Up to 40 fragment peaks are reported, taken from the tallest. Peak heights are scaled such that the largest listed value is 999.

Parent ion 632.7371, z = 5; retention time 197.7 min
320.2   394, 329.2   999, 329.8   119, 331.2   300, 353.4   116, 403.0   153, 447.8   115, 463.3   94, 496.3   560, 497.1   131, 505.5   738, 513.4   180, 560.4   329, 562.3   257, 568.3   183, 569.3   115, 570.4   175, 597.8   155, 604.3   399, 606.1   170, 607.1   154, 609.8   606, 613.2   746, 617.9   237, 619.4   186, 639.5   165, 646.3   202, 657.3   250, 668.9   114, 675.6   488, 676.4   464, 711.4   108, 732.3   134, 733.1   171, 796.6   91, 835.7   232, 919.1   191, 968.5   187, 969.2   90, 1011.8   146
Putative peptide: (tmt)-VAS(ph)SVEQLNIIEDEVSQPLAAPPSK(tmt)
Chance of being right: 0.45
Alternative assignments: (tmt)-VASS(ph)VEQLNIIEDEVSQPLAAPPSK(tmt) - 0.45
From protein: Membrane-associated phosphatidylinositol transfer protein 2 (Pitpnm2, Q6ZPQ6) | Organism: Mus musculus | Observed mass: 3158.649 Da
Ions assigned, taking the likeliest candidate:
mz,ion
329.2,b1+
463.3,y2+
505.5,y8++
560.4,y3+
613.2,precursor-H3PO4^5
657.3,y4+
711.4,y5-NH3+
919.1,b14++
968.5,b15++

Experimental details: Taxonomy: Mus musculus. The sample: material: striatum; treatment: L-DOPA; extract: phosphopeptide enrichment (Fe-NTA). Enzymatic digestion was performed using trypsin. Spectra were recorded on Orbitrap Fusion using CID fragmentation. MS2 resolution: low (0.5 m/z tolerance).